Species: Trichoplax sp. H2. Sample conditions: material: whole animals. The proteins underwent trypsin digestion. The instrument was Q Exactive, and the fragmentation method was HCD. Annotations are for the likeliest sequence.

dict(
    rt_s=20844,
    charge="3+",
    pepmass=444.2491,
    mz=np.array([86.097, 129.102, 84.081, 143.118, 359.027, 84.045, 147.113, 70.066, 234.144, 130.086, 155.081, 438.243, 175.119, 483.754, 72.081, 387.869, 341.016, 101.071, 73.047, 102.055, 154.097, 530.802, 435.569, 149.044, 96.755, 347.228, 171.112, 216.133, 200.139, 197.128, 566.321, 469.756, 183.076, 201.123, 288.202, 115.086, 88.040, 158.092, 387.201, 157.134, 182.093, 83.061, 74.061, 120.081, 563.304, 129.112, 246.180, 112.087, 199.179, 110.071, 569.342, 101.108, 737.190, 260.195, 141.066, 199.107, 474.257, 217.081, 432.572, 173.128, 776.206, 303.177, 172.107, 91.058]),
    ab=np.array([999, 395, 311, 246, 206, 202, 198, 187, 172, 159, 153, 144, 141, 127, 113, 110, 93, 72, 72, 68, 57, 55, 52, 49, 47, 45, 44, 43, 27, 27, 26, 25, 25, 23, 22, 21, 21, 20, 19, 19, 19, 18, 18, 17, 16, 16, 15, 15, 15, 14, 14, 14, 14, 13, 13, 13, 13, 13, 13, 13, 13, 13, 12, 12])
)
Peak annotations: 147.113 is y1, 74.061 is y1²⁺, 234.144 is y2, 347.228 is y3, 563.304 is y5, 474.257 is y8²⁺, 530.802 is y9²⁺, 566.321 is y10²⁺, 129.102 is y1-H2O, 130.086 is y1-NH3, 216.133 is y2-H2O, 387.201 is y7-H2O²⁺, 182.093 is b2-H2O, 183.076 is b2-NH3, 483.754 is b9-H2O²⁺, 101.071 is a1, 172.107 is a2, 438.243 is p-H2O³⁺, 173.128 is int. LS-CO, 201.123 is int. LS, 217.081 is int. SE, 84.045 is E-H2O immonium, 84.081 is K-NH3 immonium, 86.097 is L/I immonium, 88.040 is D immonium, 101.108 is K immonium, 102.055 is E immonium, 112.087 is R-NH3 immonium, 129.112 is R immonium
Likeliest peptide: QAALRLDSELSK
Confidence in the match: 99%
Next best: none found
Mods: none | Formula: C56H99N17O20 | Precursor mass error: +0.2 ppm | Intensity explained: 63% | Cleavages seen: 7 of 11 | Protein: ATP synthase subunit d, mitochondrial (TRIADDRAFT_36784, B3SCZ7) | Neutral mass: 1329.725 Da | Order not fixed by the main ion series: Q1-A2, R5-D7, S8-E9